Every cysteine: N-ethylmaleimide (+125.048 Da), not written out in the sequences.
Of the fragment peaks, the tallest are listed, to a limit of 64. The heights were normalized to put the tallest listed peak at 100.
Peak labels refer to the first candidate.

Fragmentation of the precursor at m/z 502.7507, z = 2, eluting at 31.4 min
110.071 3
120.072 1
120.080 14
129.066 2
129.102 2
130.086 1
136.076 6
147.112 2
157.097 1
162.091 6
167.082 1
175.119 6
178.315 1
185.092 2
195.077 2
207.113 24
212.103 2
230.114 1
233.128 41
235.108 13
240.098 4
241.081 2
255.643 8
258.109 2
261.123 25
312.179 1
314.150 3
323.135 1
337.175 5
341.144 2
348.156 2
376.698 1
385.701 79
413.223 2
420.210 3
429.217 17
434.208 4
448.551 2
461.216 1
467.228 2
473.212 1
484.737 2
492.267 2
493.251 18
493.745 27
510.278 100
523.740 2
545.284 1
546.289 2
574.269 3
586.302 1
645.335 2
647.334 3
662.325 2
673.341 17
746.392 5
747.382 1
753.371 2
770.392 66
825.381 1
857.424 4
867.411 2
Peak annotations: [(175.119, "y1"), (312.179, "y2"), (413.223, "y3"), (510.278, "y4"), (255.643, "y4++"), (673.341, "y5"), (337.175, "y5++"), (770.392, "y6"), (385.701, "y6++"), (857.424, "y7"), (429.217, "y7++"), (235.108, "b2"), (492.267, "y4-H2O"), (493.251, "y4-NH3"), (753.371, "y6-NH3"), (376.698, "y6-H2O++"), (420.210, "y7-H2O++"), (314.150, "b3-H2O"), (574.269, "b5-H2O"), (207.113, "a2"), (493.745, "precursor-H2O++"), (157.097, "SP-CO internal"), (167.082, "SP-H2O internal"), (185.092, "SP internal"), (233.128, "PY-CO internal"), (261.123, "PY internal"), (348.156, "SPY internal"), (110.071, "imm H"), (120.080, "imm F"), (136.076, "imm Y")]
Proposed peptides:
- FSPYPTHR	99%
Modifications: none | Molecular formula: C47H65N13O12 | Monoisotopic mass: 1003.4876 Da | Measured neutral mass: 1003.487 Da | Peptide ends: one end was not made by the enzyme | Residues whose order the peaks leave open: none

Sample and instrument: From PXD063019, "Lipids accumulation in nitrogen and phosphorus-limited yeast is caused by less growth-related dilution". The study's record names Yarrowia lipolytica and Rhodotorula toruloides. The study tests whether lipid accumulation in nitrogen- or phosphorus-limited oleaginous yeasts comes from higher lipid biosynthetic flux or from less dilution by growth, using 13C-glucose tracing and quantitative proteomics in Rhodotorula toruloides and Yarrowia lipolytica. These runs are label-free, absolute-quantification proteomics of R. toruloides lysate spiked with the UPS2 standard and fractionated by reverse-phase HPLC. Conditions of this sample: strain: IFO0880; material: cells; method: label-free data-dependent acquisition, Orbitrap Fusion Lumos. The proteins underwent trypsin digestion. Fragmentation technique: HCD.